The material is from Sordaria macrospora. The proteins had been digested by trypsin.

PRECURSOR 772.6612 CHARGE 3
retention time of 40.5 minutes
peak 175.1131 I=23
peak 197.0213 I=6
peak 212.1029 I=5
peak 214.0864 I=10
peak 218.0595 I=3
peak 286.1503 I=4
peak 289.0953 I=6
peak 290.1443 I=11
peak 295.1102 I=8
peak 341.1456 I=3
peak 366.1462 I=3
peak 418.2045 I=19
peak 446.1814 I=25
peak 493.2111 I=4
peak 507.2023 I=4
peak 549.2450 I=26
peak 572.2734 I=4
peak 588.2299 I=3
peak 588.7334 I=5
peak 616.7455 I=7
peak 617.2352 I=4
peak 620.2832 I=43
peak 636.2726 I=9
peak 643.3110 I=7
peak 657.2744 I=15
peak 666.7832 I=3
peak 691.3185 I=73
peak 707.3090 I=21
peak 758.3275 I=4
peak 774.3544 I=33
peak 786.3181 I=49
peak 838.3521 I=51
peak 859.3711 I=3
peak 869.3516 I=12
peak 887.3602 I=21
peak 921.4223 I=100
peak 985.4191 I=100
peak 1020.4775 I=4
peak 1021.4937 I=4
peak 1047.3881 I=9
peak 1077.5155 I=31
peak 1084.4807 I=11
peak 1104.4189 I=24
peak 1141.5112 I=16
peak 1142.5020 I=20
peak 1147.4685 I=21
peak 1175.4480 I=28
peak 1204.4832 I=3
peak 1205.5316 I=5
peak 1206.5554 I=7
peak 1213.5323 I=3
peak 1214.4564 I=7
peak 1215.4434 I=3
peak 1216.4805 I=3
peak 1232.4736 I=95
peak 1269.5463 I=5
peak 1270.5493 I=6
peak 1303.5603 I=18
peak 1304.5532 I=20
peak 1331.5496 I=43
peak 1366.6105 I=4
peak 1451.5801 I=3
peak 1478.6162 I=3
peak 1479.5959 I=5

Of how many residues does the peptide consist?
Peptide length = 20 residues.

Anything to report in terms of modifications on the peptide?
Yes. Modification entry: carbamidomethylation on C3, carbamidomethylation on C8 and oxidation on M14.

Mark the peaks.
y2+ +DR 290.1443; y3+ +Q 418.2045; y4+ +M 549.2450; y5+ +A 620.2832; y6+ +A 691.3185; y7+ +M(ox) 838.3521; y8+ +F 985.4191; y8++ 493.2111; y9+ +V 1084.4807; y10+ +G 1141.5112; y12+ +GA 1269.5463; b2+ +RE 286.1503; b3+ +C(cam) 446.1814; b5+ +PN 657.2744; b6+ +E 786.3181; b7+ +T 887.3602; b8+ +C(cam) 1047.3881; b9+ +G 1104.4189; b10+ +A 1175.4480; b10++ 588.2299; b11+ +G 1232.4736; b11++ 616.7455; b12+ +V 1331.5496; b13+ +F 1478.6162; y7-CH4SO+ 774.3544; y8-CH4SO+ 921.4223; y10-CH4SO+ 1077.5155; b7-H2O+ 869.3516; b11-H2O+ 1214.4564; b11-NH3+ 1215.4434; a6+ 758.3275; a7+ 859.3711; a11+ 1204.4832; internal PN 212.1029; internal C(cam)G 218.0595; internal C(cam)GA 289.0953; internal FM(ox) 295.1102; internal PNE 341.1456; internal FM(ox)A 366.1462; y12+ isotope 1270.5493

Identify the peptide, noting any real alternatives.
REC(cam)PNETC(cam)GAGVFM(ox)AAMQDR (99%)

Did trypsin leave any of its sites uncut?
Uncut after R1; total 1.

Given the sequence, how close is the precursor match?
The calculated m/z comes out at 772.6590, for an error of +2.9 ppm.

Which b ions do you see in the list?
b2, b3, b5, b6, b7, b8, b9, b10, b11, b12 and b13.